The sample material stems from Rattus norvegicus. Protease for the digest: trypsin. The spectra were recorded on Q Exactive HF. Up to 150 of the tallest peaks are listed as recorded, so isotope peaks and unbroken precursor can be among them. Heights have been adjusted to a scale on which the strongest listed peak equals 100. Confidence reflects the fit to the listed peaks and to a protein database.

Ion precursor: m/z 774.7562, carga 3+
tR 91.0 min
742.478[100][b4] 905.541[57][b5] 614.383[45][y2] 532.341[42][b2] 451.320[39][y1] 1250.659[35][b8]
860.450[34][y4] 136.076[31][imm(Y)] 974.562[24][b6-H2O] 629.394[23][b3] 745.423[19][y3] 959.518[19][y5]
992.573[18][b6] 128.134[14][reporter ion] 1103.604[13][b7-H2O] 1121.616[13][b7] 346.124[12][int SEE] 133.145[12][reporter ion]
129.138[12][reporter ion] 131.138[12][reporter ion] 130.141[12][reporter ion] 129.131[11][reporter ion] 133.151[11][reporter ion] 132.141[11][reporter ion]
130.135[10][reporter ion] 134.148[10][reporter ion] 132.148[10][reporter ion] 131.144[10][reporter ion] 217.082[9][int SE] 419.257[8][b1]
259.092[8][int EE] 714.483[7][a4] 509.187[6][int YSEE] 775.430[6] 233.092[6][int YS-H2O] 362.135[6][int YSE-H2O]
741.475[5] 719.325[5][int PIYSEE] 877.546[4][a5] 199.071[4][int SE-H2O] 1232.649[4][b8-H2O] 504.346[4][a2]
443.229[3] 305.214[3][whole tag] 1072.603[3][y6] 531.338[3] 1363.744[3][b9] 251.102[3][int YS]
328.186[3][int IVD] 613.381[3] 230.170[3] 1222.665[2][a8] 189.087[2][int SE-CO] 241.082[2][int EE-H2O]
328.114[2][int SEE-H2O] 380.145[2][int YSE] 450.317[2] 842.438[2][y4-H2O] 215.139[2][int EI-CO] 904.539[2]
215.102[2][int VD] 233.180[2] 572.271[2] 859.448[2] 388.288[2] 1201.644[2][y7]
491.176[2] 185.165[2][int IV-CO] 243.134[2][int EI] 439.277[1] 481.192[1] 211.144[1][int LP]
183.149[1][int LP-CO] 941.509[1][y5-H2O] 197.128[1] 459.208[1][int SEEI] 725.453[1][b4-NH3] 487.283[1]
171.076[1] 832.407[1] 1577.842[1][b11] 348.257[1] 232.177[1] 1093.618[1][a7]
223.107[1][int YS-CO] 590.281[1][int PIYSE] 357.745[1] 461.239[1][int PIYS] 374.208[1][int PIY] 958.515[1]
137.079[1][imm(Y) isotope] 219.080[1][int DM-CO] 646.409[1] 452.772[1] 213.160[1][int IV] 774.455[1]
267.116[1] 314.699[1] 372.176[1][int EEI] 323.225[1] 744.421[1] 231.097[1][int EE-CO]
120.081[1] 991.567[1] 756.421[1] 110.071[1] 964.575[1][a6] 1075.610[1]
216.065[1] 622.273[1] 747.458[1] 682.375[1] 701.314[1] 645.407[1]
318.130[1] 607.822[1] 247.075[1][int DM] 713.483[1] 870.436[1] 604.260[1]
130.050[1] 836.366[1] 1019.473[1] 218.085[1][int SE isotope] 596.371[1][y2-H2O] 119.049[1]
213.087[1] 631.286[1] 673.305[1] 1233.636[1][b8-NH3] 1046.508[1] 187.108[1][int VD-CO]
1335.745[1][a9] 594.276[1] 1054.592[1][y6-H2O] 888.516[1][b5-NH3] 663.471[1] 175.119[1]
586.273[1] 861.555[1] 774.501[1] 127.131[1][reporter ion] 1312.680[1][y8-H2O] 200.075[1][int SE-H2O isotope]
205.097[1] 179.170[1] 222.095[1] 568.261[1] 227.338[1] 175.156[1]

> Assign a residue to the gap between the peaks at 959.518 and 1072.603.
Difference 113.085, in line with leucine or isoleucine (L/I) (residue mass 113.084).

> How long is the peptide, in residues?
14 residues in total.

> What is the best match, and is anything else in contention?
[+304.2071]-NLPIYSEEIVDMYK[+304.2071]
Probability: 99%

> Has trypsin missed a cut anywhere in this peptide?
No, none.